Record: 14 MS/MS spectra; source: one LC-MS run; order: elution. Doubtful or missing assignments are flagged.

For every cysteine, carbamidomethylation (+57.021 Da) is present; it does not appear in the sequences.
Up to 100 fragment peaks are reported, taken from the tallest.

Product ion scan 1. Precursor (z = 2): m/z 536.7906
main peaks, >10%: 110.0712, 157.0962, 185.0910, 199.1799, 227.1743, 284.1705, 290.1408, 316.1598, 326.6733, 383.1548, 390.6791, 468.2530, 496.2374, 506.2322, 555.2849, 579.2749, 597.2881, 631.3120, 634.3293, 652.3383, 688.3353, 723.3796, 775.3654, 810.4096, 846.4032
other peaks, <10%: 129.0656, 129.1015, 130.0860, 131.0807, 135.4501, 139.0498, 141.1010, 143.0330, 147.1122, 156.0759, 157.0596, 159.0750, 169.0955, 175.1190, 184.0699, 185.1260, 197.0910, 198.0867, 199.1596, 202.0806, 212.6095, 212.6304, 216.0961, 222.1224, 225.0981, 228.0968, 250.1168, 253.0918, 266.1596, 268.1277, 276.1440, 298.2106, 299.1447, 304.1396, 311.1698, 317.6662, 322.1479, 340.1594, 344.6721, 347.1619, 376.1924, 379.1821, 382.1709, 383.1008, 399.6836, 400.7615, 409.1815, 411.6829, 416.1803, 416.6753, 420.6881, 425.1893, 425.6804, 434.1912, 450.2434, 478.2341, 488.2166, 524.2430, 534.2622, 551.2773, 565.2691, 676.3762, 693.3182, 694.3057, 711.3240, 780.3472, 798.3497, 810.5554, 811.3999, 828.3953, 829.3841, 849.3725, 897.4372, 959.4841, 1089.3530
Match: LLASGPSAGGSR (confident)
Peak assignments: 175.12 y1, 376.19 y4, 534.26 y6, 631.31 y7, 316.16 y7++, 688.34 y8, 344.67 y8++, 775.37 y9, 846.40 y10, 959.48 y11, 227.17 b2, 298.21 b3, 379.18 y9-H2O++, 828.40 y10-H2O, 829.38 y10-NH3, 199.18 a2, 184.07 internal GGS-H2O, 198.09 internal ASG-H2O, 202.08 internal GGS, 216.10 internal ASG

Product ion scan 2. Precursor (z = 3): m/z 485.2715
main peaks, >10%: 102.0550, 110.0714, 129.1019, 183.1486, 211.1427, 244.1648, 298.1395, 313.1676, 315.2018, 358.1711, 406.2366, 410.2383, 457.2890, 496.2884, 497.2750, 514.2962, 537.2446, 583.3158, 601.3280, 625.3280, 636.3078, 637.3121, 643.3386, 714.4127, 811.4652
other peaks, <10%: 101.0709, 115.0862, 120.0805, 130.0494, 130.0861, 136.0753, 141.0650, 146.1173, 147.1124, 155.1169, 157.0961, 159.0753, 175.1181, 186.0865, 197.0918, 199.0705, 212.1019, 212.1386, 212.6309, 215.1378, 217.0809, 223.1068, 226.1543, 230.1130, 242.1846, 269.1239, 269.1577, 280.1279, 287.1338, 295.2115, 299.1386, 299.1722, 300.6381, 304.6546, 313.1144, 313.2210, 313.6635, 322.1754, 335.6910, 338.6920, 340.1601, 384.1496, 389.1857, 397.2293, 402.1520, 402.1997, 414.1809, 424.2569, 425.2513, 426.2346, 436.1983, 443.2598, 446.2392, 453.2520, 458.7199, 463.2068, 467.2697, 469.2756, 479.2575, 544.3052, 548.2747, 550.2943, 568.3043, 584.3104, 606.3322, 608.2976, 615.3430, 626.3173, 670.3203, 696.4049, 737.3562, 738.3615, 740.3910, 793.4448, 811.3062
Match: KLANSEPIGTQAPK (confident)
Peak assignments: 147.11 y1, 244.16 y2, 315.20 y3, 443.26 y4, 544.31 y5, 601.33 y6, 714.41 y7, 811.47 y8, 406.24 y8++, 242.18 b2, 313.22 b3, 514.30 b5, 643.34 b6, 322.18 b6++, 740.39 b7, 129.10 y1-H2O, 130.09 y1-NH3, 226.15 y2-H2O, 425.25 y4-H2O, 426.23 y4-NH3, 583.32 y6-H2O, 696.40 y7-H2O, 397.23 y8-H2O++, 295.21 b3-H2O, 410.24 b4-NH3, 496.29 b5-H2O, 497.28 b5-NH3, 625.33 b6-H2O, 626.32 b6-NH3, 313.17 b6-H2O++, 313.66 b6-NH3++, 615.34 a6, 141.07 internal GT-H2O, 159.08 internal GT, 183.15 internal PI-CO, 186.09 internal AN, 199.07 internal SE-H2O, 211.14 internal PI, 212.10 internal TQ-H2O, 217.08 internal SE, 230.11 internal TQ, 269.12 internal GTQ-H2O, 287.13 internal GTQ, 299.17 internal LAN, 358.17 internal GTQA, 568.30 internal PIGTQA, 101.07 imm Q, 102.06 imm E, 584.31 y6-H2O M+1

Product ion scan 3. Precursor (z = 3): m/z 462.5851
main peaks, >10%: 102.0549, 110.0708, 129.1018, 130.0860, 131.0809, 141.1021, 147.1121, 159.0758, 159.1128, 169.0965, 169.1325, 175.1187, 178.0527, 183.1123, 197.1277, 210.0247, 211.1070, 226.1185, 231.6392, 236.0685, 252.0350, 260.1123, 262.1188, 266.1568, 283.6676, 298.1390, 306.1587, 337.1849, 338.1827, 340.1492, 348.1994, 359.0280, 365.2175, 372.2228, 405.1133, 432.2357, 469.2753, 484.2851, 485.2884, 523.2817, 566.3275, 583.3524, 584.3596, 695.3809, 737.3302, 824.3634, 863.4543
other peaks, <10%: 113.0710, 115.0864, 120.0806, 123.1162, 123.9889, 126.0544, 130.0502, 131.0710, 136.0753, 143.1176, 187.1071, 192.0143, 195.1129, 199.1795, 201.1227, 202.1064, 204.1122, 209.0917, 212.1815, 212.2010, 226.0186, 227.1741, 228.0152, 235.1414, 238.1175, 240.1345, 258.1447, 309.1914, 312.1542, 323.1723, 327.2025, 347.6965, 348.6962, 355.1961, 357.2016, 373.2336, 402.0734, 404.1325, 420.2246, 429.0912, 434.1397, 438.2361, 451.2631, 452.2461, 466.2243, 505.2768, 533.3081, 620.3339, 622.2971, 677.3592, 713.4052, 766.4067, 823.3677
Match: ASPVPAPAEPPPQK (confident)
Peak assignments: 147.11 y1, 372.22 y3, 469.28 y4, 235.14 y4++, 566.33 y5, 283.67 y5++, 766.41 y7, 863.45 y8, 432.24 y8++, 159.08 b2, 355.20 b4, 452.25 b5, 523.28 b6, 620.33 b7, 129.10 y1-H2O, 130.09 y1-NH3, 258.14 y2-NH3, 451.26 y4-H2O, 677.36 y6-H2O, 238.12 b3-H2O, 337.18 b4-H2O, 505.28 b6-H2O, 131.08 a2, 327.20 a4, 240.13 internal APA, 298.14 internal PAE, 323.17 internal PPQ, 365.22 internal PVPA, 420.22 internal PPPQ, 466.22 internal PAPAE, 533.31 internal PVPAPA, 102.05 imm E

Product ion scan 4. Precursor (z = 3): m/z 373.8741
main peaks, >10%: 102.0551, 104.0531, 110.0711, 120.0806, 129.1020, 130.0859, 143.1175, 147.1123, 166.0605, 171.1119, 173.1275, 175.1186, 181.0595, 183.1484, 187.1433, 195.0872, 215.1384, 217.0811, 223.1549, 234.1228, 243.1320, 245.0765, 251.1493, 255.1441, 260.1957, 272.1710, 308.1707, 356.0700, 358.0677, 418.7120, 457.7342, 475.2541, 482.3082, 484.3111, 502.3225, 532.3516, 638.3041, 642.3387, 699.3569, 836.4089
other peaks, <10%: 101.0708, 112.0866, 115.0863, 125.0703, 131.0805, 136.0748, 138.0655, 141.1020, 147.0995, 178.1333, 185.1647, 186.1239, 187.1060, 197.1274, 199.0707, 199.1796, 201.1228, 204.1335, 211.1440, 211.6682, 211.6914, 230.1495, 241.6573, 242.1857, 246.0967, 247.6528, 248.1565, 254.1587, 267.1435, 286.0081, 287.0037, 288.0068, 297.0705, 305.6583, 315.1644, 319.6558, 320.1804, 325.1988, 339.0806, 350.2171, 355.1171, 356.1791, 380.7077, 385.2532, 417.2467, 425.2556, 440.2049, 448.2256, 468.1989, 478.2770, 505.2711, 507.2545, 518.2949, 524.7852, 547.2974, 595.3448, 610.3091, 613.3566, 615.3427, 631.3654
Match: AVLHGCPLPR (confident)
Peak assignments: 175.12 y1, 272.17 y2, 385.25 y3, 482.31 y4, 241.66 y4++, 642.34 y5, 699.36 y6, 836.41 y7, 418.71 y7++, 475.25 y8++, 524.79 y9++, 171.11 b2, 478.28 b5, 638.30 b6, 319.66 b6++, 254.16 y2-H2O, 255.14 y2-NH3, 143.12 a2, 610.31 a6, 183.15 internal PL-CO, 195.09 internal HG, 211.14 internal PL, 223.15 internal LH-CO, 251.15 internal LH, 308.17 internal LHG, 350.22 internal VLH, 355.12 internal HGC, 468.20 internal LHGC, 110.07 imm H, 112.09 imm R-NH3

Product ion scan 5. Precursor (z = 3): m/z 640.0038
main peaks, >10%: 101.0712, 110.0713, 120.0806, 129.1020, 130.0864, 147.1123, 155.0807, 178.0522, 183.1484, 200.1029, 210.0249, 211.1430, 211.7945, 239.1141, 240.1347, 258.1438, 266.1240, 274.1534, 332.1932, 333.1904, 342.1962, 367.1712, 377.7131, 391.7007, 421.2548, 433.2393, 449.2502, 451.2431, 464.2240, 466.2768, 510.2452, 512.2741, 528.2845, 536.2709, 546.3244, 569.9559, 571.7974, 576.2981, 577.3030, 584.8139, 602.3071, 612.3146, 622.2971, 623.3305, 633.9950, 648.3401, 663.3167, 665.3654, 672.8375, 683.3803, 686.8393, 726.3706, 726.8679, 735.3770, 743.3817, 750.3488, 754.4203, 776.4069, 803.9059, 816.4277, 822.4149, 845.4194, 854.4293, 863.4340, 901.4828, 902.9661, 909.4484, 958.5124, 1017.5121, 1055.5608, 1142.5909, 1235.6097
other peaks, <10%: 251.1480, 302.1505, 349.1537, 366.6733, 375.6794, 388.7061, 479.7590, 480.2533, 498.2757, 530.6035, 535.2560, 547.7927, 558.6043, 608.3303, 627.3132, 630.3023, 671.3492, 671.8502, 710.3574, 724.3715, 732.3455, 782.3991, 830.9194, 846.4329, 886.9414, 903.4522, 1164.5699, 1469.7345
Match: LPTHQAQSPGFAHITGQK (confident)
Peak assignments: 147.11 y1, 332.19 y3, 433.24 y4, 546.32 y5, 683.38 y6, 342.20 y6++, 754.42 y7, 377.71 y7++, 901.48 y8, 451.24 y8++, 958.51 y9, 479.76 y9++, 1055.56 y10, 528.28 y10++, 1142.59 y11, 571.80 y11++, 671.35 y13++, 1469.73 y14, 735.38 y14++, 803.91 y15++, 536.27 y15+++, 854.43 y16++, 569.96 y16+++, 902.97 y17++, 602.31 y17+++, 211.14 b2, 449.25 b4, 577.30 b5, 648.34 b6, 776.41 b7, 388.71 b7++, 863.43 b8, 1017.51 b10, 1164.57 b11, 1235.61 b12, 686.84 b13++, 743.38 b14++, 822.41 b16++, 129.10 y1-H2O, 130.09 y1-NH3, 258.14 y2-NH3, 665.37 y6-H2O, 333.19 y6-H2O++, 627.31 y12-NH3++, 726.37 y14-H2O++, 726.87 y14-NH3++, 845.42 b8-H2O, 183.15 a2, 421.25 a4, 634.00 precursor-H2O+++, 155.08 internal PG, 200.10 internal QA, 239.11 internal TH, 251.15 internal HI, 266.12 internal HQ, 302.15 internal PGF, 367.17 internal THQ, 464.22 internal PTHQ, 510.25 internal PGFAH, 535.26 internal PTHQA, 623.33 internal PGFAHI, 663.32 internal PTHQAQ, 101.07 imm Q, 110.07 imm H, 120.08 imm F, 480.25 y9++ M+1, 671.85 y13++ M+1, 846.43 b8-H2O M+1

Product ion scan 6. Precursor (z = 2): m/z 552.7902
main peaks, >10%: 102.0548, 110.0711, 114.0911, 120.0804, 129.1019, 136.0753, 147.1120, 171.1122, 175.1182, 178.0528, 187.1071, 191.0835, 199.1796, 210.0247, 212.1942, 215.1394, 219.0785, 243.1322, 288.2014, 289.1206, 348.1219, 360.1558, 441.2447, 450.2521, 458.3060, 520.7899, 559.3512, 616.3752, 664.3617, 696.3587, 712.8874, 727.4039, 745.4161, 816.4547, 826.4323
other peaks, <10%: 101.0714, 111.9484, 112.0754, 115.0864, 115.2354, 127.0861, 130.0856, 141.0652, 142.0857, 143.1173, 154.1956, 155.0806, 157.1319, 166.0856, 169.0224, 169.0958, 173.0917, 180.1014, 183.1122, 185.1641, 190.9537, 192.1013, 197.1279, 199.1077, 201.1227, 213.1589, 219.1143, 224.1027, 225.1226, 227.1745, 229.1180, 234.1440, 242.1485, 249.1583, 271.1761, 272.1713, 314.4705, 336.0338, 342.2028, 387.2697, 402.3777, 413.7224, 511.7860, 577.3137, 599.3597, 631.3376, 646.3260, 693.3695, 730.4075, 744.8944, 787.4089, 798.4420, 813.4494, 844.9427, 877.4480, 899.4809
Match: [+42.0106]-VM[+15.9949]AEGTAVLR (confident)
Peak assignments: 175.12 y1, 288.20 y2, 387.27 y3, 458.31 y4, 559.35 y5, 616.38 y6, 745.42 y7, 816.45 y8, 142.09 b1, 289.12 b2, 360.16 b3, 271.18 y2-NH3, 727.40 y7-H2O, 798.44 y8-H2O, 899.48 y9-CH4SO, 225.12 b2-CH4SO, 114.09 a1, 520.79 precursor-CH4SO++, 143.12 internal AV-CO, 155.08 internal TA-H2O, 171.11 internal AV, 173.09 internal TA, 185.16 internal VL-CO, 191.08 internal M[+15.9949]A-CO, 213.16 internal VL, 219.08 internal M[+15.9949]A, 348.12 internal M[+15.9949]AE, 102.05 imm E

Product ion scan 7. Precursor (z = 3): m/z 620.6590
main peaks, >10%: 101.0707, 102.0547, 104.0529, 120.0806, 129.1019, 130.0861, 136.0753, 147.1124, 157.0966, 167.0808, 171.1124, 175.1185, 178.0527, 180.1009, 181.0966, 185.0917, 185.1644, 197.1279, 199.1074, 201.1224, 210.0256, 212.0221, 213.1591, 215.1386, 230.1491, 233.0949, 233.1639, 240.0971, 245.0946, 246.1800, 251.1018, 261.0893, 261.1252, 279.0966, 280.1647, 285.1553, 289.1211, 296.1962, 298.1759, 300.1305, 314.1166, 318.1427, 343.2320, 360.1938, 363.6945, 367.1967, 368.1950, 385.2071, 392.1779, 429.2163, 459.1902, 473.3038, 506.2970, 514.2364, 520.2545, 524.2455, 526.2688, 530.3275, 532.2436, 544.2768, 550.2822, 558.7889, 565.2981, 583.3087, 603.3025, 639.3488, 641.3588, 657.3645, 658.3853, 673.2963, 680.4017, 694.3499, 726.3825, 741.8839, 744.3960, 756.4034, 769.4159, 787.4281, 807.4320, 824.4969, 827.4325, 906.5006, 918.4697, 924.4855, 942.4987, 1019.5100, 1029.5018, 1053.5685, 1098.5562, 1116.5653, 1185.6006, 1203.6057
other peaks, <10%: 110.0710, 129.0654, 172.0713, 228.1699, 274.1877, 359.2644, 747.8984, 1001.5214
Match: VLM[+15.9949]PSLSPTMEQGNIVK (confident)
Peak assignments: 147.11 y1, 246.18 y2, 359.26 y3, 473.30 y4, 530.33 y5, 658.39 y6, 787.43 y7, 918.47 y8, 1019.51 y9, 1116.57 y10, 558.79 y10++, 1203.61 y11, 213.16 b2, 360.19 b3, 544.28 b5, 657.36 b6, 744.40 b7, 942.50 b9, 129.10 y1-H2O, 130.09 y1-NH3, 228.17 y2-H2O, 641.36 y6-NH3, 769.42 y7-H2O, 385.21 y7-H2O++, 1098.56 y10-H2O, 550.28 y10-NH3++, 1185.60 y11-H2O, 741.88 y14-H2O++, 296.20 b3-CH4SO, 526.27 b5-H2O, 639.35 b6-H2O, 680.40 b7-CH4SO, 726.38 b7-H2O, 924.49 b9-H2O, 185.16 a2, 157.10 internal PS-CO, 167.08 internal PS-H2O, 171.11 internal PT-CO, 172.07 internal GN, 181.10 internal PT-H2O, 185.09 internal PS, 199.11 internal PT, 201.12 internal SL, 233.09 internal TM, 245.09 internal M[+15.9949]P, 261.09 internal ME, 261.13 internal LM[+15.9949], 280.16 internal PSL-H2O, 285.16 internal GNI, 298.18 internal PSL, 300.13 internal QGN, 459.19 internal PTME, 583.31 internal PSLSPT, 101.07 imm Q, 102.05 imm E, 104.05 imm M

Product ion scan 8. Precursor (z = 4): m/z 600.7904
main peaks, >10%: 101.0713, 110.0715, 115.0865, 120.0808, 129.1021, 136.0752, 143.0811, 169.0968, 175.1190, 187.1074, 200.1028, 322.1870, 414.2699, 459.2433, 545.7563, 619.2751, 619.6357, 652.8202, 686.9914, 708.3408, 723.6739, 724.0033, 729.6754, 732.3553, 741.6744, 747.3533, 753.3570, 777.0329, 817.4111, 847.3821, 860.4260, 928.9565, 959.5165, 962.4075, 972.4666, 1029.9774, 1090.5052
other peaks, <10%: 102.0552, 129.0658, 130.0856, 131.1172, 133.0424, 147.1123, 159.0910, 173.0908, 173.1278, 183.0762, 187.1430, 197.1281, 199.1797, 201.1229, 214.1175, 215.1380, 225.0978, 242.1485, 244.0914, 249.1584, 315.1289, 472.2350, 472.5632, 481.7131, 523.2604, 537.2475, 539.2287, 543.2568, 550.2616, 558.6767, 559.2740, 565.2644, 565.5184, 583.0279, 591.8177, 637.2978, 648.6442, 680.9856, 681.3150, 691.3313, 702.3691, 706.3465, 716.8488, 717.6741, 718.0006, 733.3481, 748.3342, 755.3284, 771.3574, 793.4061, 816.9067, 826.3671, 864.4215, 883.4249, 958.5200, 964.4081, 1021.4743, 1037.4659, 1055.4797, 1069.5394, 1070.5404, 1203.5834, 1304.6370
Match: AAAQDSHSSIQTIKDDLCHFR (confident)
Peak assignments: 175.12 y1, 322.19 y2, 459.24 y3, 619.28 y4, 732.36 y5, 847.38 y6, 962.41 y7, 481.71 y7++, 1090.51 y8, 545.76 y8++, 1203.58 y9, 1304.64 y10, 652.82 y10++, 716.85 y11++, 816.91 y13++, 860.43 y14++, 928.96 y15++, 619.64 y15+++, 972.47 y16++, 648.64 y16+++, 1029.98 y17++, 686.99 y17+++, 729.68 y18+++, 753.36 y19+++, 565.26 y19++++, 777.03 y20+++, 583.03 y20++++, 143.08 b2, 214.12 b3, 537.25 y8-NH3++, 708.34 y11-NH3++, 1021.47 y17-NH3++, 826.37 b16-NH3++, 115.09 a2, 173.13 internal SI-CO, 187.14 internal TI-CO, 197.13 internal TI-H2O, 200.10 internal AQ, 201.12 internal SI, 215.14 internal TI, 225.10 internal SH, 242.15 internal IQ, 244.09 internal QD, 315.13 internal AQD, 472.24 internal IKDD, 101.07 imm Q, 110.07 imm H, 120.08 imm F, 133.04 imm C(cam), 565.52 y19++++ M+1, 733.35 y5 M+1, 817.41 y13++ M+1

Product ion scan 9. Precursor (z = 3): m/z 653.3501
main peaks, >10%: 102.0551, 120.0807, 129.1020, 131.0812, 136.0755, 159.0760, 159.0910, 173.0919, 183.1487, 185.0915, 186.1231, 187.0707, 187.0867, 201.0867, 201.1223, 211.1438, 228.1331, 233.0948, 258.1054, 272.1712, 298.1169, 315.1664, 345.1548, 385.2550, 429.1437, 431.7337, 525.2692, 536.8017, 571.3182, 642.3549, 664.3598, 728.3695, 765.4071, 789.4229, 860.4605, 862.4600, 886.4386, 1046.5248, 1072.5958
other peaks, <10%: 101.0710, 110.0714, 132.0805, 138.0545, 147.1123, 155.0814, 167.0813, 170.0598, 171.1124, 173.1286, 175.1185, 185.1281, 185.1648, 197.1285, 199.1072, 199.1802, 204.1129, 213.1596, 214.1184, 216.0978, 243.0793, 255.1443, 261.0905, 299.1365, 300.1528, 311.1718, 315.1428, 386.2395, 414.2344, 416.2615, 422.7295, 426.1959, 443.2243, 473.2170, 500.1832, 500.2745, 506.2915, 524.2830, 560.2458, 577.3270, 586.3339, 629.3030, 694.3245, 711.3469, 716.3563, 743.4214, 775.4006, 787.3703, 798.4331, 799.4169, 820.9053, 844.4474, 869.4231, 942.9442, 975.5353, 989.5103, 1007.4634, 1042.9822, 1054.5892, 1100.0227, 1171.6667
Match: SAWQSLNVPLPTSASGSKK (confident)
Peak assignments: 147.11 y1, 506.29 y5, 577.33 y6, 664.36 y7, 765.41 y8, 862.46 y9, 431.73 y9++, 975.54 y10, 1072.60 y11, 536.80 y11++, 1171.67 y12, 586.33 y12++, 743.42 y15++, 159.08 b2, 345.15 b3, 473.22 b4, 560.25 b5, 787.37 b7, 886.44 b8, 129.10 y1-H2O, 844.45 y9-H2O, 422.73 y9-H2O++, 1054.59 y11-H2O, 798.43 y16-H2O++, 131.08 a2, 171.11 internal PT-CO, 173.13 internal SL-CO, 183.15 internal PL-CO, 186.12 internal NV-CO, 197.13 internal VP, 199.11 internal PT, 201.12 internal SL, 211.14 internal PL, 214.12 internal NV, 216.10 internal QS, 228.13 internal LN, 311.17 internal NVP, 315.14 internal WQ, 315.17 internal SLN, 414.23 internal SLNV, 443.22 internal QSLN, 101.07 imm Q, 159.09 imm W
Probably co-isolated: EMGEAFAADIPR/2 at m/z 653.81, with 175.12 y1, 261.09 b2, 272.17 y2, 385.26 y3, 500.27 y4, 571.32 y5, 642.35 y6, 789.42 y7, 860.46 y8, 989.51 y9, 1046.52 y10

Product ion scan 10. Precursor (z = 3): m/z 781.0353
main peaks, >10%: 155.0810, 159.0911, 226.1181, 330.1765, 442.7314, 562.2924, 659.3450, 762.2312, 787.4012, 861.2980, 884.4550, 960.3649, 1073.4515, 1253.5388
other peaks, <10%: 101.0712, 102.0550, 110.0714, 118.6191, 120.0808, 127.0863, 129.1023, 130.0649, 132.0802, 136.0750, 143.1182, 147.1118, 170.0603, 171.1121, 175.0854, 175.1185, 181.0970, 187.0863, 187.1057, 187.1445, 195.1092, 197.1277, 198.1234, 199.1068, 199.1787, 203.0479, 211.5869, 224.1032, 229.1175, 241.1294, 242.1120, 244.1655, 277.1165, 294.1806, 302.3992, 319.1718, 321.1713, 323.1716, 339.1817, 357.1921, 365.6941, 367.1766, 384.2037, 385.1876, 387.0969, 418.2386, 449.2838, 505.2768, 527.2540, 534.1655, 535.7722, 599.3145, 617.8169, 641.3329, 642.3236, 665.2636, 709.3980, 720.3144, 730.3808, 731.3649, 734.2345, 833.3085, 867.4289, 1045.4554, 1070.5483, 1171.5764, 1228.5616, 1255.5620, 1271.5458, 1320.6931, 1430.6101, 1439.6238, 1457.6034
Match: [+42.0106]-CDCFHVVLPTWPGAPGSVSGR (confident)
Peak assignments: 175.12 y1, 319.17 y3, 418.24 y4, 562.29 y6, 659.35 y7, 330.18 y7++, 730.38 y8, 365.69 y8++, 787.40 y9, 884.46 y10, 442.73 y10++, 535.77 y11++, 1171.58 y12, 203.05 b1, 762.23 b5, 861.30 b6, 960.36 b7, 1073.45 b8, 1271.55 b10, 641.33 y7-H2O, 642.32 y7-NH3, 321.17 y7-H2O++, 867.43 y10-NH3, 527.25 y11-NH3++, 1253.54 b10-H2O, 1439.62 b11-H2O, 720.31 b11-H2O++, 734.23 a5, 833.31 a6, 1045.46 a8, 127.09 internal PG-CO, 155.08 internal PG, 171.11 internal PT-CO, 181.10 internal PT-H2O, 187.11 internal SV, 199.11 internal PT, 224.10 internal PGS-H2O, 226.12 internal PGA, 242.11 internal PGS, 323.17 internal PGAP, 367.18 internal PTW-H2O, 384.20 internal FHV, 385.19 internal PTW, 449.28 internal HVVL, 110.07 imm H, 120.08 imm F, 159.09 imm W

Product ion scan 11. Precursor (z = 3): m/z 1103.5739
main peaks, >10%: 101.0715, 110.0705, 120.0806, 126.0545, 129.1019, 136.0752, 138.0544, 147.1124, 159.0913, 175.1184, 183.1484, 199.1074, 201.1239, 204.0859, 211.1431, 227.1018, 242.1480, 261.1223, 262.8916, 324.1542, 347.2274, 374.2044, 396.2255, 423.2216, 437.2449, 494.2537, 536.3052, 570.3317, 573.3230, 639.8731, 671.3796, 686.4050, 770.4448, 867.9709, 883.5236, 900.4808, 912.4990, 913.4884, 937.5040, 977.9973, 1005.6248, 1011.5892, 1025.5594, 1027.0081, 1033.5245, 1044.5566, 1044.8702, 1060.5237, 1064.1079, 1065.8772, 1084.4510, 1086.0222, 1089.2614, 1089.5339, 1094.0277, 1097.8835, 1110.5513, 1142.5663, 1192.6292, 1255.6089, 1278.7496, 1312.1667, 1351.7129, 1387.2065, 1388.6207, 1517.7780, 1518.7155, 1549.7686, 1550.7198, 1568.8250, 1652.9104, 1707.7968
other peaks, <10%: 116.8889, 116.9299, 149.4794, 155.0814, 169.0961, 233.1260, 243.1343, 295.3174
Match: LPPEVANFM[+15.9949]QLVELDVSRNDIPEIPESIK (probable)
Peak assignments: 147.11 y1, 347.23 y3, 573.32 y5, 686.41 y6, 912.50 y8, 1387.21 y24++, 1549.77 y27++, 1033.52 y27+++, 1065.88 y28+++, 211.14 b2, 437.24 b4, 536.31 b5, 1142.57 b20++, 1312.17 b23++, 129.10 y1-H2O, 1517.78 y27-CH4SO++, 1192.63 b11-CH4SO, 183.15 a2, 1097.88 precursor-NH3+++, 324.15 internal PPE, 423.22 internal PPEV, 494.25 internal PPEVA, 101.07 imm Q, 120.08 imm F, 913.49 y8 M+1

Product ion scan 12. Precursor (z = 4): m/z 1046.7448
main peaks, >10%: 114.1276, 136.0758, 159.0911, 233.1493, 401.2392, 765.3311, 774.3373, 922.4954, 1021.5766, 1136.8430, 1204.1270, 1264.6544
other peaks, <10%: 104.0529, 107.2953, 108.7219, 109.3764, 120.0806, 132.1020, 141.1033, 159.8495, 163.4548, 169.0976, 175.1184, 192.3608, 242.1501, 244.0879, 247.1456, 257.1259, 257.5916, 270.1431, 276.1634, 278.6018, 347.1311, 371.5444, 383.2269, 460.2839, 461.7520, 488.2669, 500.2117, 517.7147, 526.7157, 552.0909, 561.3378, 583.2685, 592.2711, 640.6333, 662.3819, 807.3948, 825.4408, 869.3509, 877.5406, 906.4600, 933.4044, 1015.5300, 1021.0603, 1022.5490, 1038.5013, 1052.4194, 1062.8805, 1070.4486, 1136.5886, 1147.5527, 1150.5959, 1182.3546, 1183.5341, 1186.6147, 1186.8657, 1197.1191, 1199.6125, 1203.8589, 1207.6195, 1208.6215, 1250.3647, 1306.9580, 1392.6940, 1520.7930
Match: LQM[+15.9949]GSM[+15.9949]TSTTLYNSMWFVYGSFVQQGGEVPYTTLATR (probable)
Peak assignments: 175.12 y1, 276.16 y2, 460.28 y4, 561.34 y5, 662.38 y6, 825.44 y7, 922.50 y8, 461.75 y8++, 1021.58 y9, 1150.60 y10, 1207.62 y11, 1264.65 y12, 1392.69 y13, 1520.79 y14, 242.15 b2, 1070.45 b10, 1183.53 b11, 1052.42 b10-H2O, 244.09 internal GGE, 247.15 internal FV, 257.13 internal QQ, 104.05 imm M, 120.08 imm F, 136.08 imm Y, 159.09 imm W, 1208.62 y11 M+1

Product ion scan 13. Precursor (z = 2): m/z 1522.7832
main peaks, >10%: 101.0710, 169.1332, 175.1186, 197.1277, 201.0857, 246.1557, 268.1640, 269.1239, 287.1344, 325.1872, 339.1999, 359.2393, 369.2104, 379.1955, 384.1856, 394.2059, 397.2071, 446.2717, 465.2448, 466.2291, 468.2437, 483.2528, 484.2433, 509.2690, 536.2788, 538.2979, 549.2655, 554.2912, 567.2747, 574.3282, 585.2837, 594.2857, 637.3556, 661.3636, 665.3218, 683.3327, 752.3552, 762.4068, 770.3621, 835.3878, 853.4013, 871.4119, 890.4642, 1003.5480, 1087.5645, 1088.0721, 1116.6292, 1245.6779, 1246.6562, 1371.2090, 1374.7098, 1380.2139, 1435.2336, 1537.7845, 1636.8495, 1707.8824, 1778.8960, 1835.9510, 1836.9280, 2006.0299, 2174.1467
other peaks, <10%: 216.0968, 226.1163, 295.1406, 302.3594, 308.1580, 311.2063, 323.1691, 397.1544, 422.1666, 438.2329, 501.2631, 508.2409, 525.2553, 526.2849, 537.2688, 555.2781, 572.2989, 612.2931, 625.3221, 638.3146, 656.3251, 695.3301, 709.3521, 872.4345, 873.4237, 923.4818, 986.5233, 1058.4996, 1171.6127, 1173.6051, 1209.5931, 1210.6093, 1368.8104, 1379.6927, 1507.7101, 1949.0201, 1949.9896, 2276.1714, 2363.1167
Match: ASQPVAESTPAGLGAAVYEEILQTSQSIAR (confident)
Peak assignments: 175.12 y1, 246.16 y2, 359.24 y3, 446.27 y4, 574.33 y5, 661.36 y6, 762.41 y7, 890.46 y8, 1003.55 y9, 1116.63 y10, 1245.68 y11, 1374.71 y12, 1537.78 y13, 1636.85 y14, 1707.88 y15, 1778.90 y16, 1835.95 y17, 1949.02 y18, 2006.03 y19, 2174.15 y21, 1087.56 y21++, 1379.69 y27++, 287.13 b3, 384.19 b4, 483.25 b5, 554.29 b6, 683.33 b7, 770.36 b8, 871.41 b9, 1209.59 b13, 873.42 y8-NH3, 986.52 y9-NH3, 1371.21 y27-NH3++, 1435.23 y28-NH3++, 269.12 b3-H2O, 465.24 b5-H2O, 466.23 b5-NH3, 536.28 b6-H2O, 537.27 b6-NH3, 665.32 b7-H2O, 752.36 b8-H2O, 853.40 b9-H2O, 169.13 internal PV-CO, 197.13 internal PV, 201.09 internal AE, 216.10 internal SQ, 226.12 internal QP, 268.16 internal PVA, 325.19 internal QPV, 339.20 internal PAGL, 397.21 internal PVAE, 484.24 internal PVAES, 585.28 internal PVAEST, 101.07 imm Q, 1210.61 b13 M+1, 1380.21 y27++ M+1, 1836.93 y17 M+1

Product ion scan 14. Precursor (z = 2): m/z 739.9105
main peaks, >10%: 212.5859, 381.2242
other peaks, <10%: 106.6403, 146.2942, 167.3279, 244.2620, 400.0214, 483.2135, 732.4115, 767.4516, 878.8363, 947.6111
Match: [-17.0265]-QRLRVFSDLSFK (possible)
Peak assignments: 381.22 b3

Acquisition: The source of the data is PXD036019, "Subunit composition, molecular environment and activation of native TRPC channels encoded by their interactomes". Species in the dataset: Mus musculus and Rattus norvegicus. Experimental condition: material: brain plasma membrane-enriched fraction; genotype: TRPC1 knockout; treatment: affinity purification with anti-TRPC1 antibodies (1A+1B); extract: solubilised in ComplexioLyte CL-91. The proteins had been digested by trypsin.